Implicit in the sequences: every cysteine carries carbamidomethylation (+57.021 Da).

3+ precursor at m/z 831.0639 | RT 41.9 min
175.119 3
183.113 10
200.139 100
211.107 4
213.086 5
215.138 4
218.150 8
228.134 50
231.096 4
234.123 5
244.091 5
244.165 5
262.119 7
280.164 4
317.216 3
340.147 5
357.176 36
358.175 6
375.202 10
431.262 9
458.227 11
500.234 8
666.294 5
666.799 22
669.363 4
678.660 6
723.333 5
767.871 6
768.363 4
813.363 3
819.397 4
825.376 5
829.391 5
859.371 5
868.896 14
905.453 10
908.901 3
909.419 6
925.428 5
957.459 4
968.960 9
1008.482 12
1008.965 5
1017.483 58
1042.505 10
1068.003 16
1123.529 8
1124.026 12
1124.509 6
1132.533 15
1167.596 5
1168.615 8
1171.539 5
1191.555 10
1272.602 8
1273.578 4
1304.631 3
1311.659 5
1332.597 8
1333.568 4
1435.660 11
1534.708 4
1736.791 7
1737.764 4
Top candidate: NIETPSISDVYTEHSCQVNVAK, probability 99%
PTMs: only the fixed ones
Matched intensity: 72%
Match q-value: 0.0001
Taxon: Psylliodes chrysocephalus
Residues whose order the peaks leave open: N1-I2, S15-V18, A21-K22
Interpreted peaks:
200.139: a2+
1017.483: y18++
228.134: b2+
357.176: b3+
1068.003: y19++
1132.533: y20++
868.896: y15++
1124.026: y20-NH3++
1008.482: y18-H2O++
458.227: b4+
1435.660: y12+
1042.505: y9+
905.453: y8+
968.960: y17++
431.262: y4+
1272.602: y11+
218.150: y2+
500.234: internal-PSISD
1123.529: y20-H2O++
1736.791: y15+
767.871: y13++
1171.539: y10+
213.086: internal-ET-H2O
925.428: y16++
1008.965: y18-NH3++
825.376: y14++
340.147: b3-NH3+
231.096: internal-ET
211.107: b2-NH3+
1534.708: y13+
957.459: b9+
908.901: b16-NH3++
317.216: y3+

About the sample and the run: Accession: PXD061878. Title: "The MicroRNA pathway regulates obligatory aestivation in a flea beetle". In terms of species, the sample is from Psylliodes chrysocephalus. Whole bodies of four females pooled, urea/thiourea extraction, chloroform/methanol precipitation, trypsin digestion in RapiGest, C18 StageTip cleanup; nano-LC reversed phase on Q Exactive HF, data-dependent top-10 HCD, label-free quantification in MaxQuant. Experimental condition: material: whole body, adult females (pool of 4). Digestion protease: trypsin. Fragmentation used: HCD.